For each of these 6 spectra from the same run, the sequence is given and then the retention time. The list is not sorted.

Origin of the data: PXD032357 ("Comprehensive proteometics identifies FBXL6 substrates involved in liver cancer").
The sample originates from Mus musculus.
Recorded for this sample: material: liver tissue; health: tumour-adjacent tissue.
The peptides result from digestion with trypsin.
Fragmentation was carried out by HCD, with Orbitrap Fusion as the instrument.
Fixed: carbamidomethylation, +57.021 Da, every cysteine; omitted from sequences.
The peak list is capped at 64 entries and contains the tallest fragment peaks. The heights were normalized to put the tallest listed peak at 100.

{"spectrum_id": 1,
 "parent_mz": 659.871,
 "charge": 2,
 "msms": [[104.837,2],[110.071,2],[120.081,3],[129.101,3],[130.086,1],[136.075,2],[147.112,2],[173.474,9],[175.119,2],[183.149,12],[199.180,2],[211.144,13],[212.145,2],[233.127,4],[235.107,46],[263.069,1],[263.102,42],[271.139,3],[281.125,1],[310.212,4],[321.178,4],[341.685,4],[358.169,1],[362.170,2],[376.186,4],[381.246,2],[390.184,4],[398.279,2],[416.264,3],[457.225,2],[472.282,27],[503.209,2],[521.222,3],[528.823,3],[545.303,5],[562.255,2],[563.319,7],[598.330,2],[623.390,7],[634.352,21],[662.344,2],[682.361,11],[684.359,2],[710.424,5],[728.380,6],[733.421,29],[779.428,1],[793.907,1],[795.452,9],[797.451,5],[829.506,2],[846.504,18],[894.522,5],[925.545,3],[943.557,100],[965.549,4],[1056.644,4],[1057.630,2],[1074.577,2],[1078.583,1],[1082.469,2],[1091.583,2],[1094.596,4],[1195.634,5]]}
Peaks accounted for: 147.11: y1, 321.18: y3, 563.32: y4, 634.35: y5, 733.42: y6, 846.50: y7, 943.56: y8, 472.28: y8^2, 1056.64: y9, 528.82: y9^2, 263.10: b2, 376.19: b3, 129.10: y1-H2O, 130.09: y1-NH3, 545.30: y4-H2O, 925.55: y8-H2O, 235.11: a2, 183.15: int. LP-CO, 211.14: int. LP, 310.21: int. PLV, 623.39: int. PLVAK[GG], 710.42: int. PLVAK[GG]S, 120.08: immonium F
Proposed sequence: DFLPLVAK[GG]SSK, probability 99%
RT: 25.0 min

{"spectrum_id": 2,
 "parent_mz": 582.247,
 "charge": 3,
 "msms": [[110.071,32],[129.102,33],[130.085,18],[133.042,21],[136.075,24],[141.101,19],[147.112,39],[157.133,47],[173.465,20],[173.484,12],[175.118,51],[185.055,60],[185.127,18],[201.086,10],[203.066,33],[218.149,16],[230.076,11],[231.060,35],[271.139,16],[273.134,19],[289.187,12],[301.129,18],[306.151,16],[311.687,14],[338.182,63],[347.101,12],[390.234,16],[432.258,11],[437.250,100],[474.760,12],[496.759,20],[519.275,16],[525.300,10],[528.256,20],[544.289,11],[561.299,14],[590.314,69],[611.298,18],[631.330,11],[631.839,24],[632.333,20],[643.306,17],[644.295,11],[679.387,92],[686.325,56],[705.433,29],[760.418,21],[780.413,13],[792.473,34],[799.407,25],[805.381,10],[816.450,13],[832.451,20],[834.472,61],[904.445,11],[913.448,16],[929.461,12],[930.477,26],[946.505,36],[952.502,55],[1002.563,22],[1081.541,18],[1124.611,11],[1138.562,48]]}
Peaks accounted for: 175.12: y1, 338.18: y2, 437.25: y3, 679.39: y4, 792.47: y5, 952.50: y6, 1081.54: y7, 1138.56: y8, 643.31: y9^2, 231.06: b2, 203.07: a2, 347.10: int. GEC, 133.04: immonium C(cam), 136.08: immonium Y
Proposed sequence: DDDNM[Oxidation]GECLK[GG]VYR, probability 99%
RT: 11.4 min

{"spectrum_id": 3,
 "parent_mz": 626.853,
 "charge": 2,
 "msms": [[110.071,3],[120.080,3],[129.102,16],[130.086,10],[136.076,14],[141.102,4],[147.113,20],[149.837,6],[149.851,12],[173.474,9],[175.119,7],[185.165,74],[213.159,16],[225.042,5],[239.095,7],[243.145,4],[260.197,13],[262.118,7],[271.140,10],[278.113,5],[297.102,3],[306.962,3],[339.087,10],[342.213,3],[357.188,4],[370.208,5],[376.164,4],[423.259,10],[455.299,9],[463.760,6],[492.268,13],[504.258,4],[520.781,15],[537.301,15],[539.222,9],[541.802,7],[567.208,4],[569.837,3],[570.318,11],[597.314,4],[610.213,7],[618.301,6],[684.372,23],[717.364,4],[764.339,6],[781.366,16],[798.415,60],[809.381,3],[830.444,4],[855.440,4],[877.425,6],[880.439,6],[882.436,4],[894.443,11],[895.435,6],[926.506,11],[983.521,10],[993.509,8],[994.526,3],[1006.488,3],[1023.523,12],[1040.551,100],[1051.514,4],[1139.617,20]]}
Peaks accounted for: 147.11: y1, 260.20: y2, 423.26: y3, 537.30: y4, 684.37: y5, 798.42: y6, 1040.55: y7, 520.78: y7^2, 1139.62: y8, 570.32: y8^2, 213.16: b2, 455.30: b3, 830.44: b6, 993.51: b7, 129.10: y1-H2O, 130.09: y1-NH3, 1023.52: y7-NH3, 185.17: a2, 262.12: int. NF, 278.11: int. NY, 342.21: int. VK[GG], 357.19: int. K[GG]N, 376.16: int. NFN, 504.26: int. K[GG]NF, 539.22: int. NFNY, 618.30: int. K[GG]NFN, 120.08: immonium F, 136.08: immonium Y
Proposed sequence: IVK[GG]NFNYLK, probability 99%
RT: 16.2 min

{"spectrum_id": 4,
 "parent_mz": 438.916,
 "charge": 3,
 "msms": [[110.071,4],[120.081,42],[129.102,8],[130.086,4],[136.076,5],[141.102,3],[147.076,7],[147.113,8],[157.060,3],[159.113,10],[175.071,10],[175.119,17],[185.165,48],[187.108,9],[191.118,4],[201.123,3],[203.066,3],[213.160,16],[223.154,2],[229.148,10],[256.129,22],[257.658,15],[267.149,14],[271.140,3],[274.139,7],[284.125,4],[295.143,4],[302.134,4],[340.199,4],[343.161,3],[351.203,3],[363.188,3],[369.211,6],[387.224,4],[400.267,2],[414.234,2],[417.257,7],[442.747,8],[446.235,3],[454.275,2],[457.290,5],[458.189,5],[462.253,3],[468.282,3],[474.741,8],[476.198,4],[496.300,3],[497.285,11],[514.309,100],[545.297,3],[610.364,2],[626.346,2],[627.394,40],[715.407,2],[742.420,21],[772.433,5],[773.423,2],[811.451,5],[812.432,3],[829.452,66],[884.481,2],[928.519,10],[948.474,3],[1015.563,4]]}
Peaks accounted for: 175.12: y1, 417.26: y2, 514.31: y3, 257.66: y3^2, 627.39: y4, 742.42: y5, 829.45: y6, 928.52: y7, 213.16: b2, 387.22: b4, 496.30: y3-H2O, 497.29: y3-NH3, 610.36: y4-NH3, 812.43: y6-NH3, 369.21: b4-H2O, 468.28: b5-H2O, 185.17: a2, 147.08: int. SS-CO, 157.06: int. SS-H2O, 159.11: int. VS-CO, 175.07: int. SS, 187.11: int. VS, 203.07: int. SD, 256.13: int. VSS-H2O, 274.14: int. VSS, 284.13: int. VSD-H2O, 302.13: int. VSD, 340.20: int. PK[GG]
Proposed sequence: LVSSVSDLPK[GG]R, probability 99%
RT: 11.8 min

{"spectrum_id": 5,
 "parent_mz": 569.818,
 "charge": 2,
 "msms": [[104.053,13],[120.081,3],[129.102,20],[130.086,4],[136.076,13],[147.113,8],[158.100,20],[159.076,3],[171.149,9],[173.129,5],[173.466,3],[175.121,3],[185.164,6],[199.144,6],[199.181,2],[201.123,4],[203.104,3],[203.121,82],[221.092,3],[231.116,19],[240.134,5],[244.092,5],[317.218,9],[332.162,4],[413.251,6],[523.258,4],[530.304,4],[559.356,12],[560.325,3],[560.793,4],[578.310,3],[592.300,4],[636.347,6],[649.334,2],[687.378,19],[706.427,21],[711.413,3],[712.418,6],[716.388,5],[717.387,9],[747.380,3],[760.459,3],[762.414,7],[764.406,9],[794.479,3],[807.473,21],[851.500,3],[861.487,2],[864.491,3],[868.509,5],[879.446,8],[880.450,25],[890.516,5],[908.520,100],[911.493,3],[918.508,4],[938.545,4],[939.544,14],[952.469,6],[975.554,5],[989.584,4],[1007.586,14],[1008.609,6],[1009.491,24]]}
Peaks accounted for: 147.11: y1, 317.22: y3, 559.36: y4, 706.43: y5, 807.47: y6, 908.52: y7, 1007.59: y8, 231.12: b2, 332.16: b3, 879.45: b7, 129.10: y1-H2O, 130.09: y1-NH3, 890.52: y7-H2O, 989.58: y8-H2O, 203.12: a2, 173.13: int. VT-CO, 201.12: int. VT, 203.10: int. TT, 413.25: int. K[GG]GI, 104.05: immonium M, 120.08: immonium F
Proposed sequence: MVTTFK[GG]GIK, probability 99%
RT: 13.3 min

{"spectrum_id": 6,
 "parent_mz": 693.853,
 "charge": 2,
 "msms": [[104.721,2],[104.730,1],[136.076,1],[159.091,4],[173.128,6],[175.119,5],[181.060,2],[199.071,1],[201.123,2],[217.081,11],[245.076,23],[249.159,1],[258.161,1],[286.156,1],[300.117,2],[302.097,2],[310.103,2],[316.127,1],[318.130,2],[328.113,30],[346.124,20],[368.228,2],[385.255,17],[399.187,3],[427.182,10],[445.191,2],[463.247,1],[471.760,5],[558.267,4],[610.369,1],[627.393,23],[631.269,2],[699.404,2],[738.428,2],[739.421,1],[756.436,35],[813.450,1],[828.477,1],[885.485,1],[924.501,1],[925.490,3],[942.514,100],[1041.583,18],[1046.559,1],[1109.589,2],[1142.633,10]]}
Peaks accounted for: 175.12: y1, 385.26: y3, 627.39: y4, 756.44: y5, 942.51: y6, 471.76: y6^2, 1041.58: y7, 1142.63: y8, 245.08: b2, 346.12: b3, 445.19: b4, 631.27: b5, 368.23: y3-NH3, 610.37: y4-NH3, 738.43: y5-H2O, 924.50: y6-H2O, 925.49: y6-NH3, 463.25: y6-NH3^2, 328.11: b3-H2O, 427.18: b4-H2O, 217.08: a2, 318.13: a3, 173.13: int. TV-CO, 201.12: int. TV, 258.16: int. VW-CO, 286.16: int. VW, 316.13: int. WE, 558.27: int. WEK[GG], 159.09: immonium W
Proposed sequence: DETVWEK[GG]PLR, probability 99%
RT: 18.2 min